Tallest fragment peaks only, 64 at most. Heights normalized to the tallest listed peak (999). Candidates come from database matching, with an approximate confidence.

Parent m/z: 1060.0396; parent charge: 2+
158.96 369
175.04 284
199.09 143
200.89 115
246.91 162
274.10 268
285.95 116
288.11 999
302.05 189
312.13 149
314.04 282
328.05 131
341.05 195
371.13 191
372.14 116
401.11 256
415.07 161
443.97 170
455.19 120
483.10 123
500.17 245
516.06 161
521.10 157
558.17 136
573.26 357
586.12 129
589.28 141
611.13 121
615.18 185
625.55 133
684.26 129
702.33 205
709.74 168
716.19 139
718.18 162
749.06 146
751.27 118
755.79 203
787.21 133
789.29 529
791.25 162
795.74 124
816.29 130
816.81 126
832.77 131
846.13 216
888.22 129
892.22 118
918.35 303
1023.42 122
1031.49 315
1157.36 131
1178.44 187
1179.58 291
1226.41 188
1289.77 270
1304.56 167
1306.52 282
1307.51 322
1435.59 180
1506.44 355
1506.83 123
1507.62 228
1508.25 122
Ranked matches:
1. VVDWLAEQFLESEGIDLR - 0.99
Modifications: none
Molecular formula: C96H147N23O31
Calculated mass: 2118.0633 Da
Explained intensity: 38%
Backbone bonds with an ion: 13 of 17
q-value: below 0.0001
Neutral mass: 2118.065 Da
Explained peaks:
158.96	Imm-W
175.04	y1
199.09	b2
288.11	y2
314.04	b3
500.17	b4
573.26	y5
684.26	b6
702.33	y6
718.18	y12++
789.29	y7
918.35	y8
1031.49	y9
1178.44	y10
1306.52	y11
1435.59	y12

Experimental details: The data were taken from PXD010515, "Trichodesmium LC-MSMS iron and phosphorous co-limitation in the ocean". Taxon: Trichodesmium erythraeum IMS101. Recorded for this sample: strain: IMS101. The peptides result from digestion with trypsin. Mass spectrometer: Orbitrap Fusion. Fragment masses are of low resolution, good to about 0.5 m/z.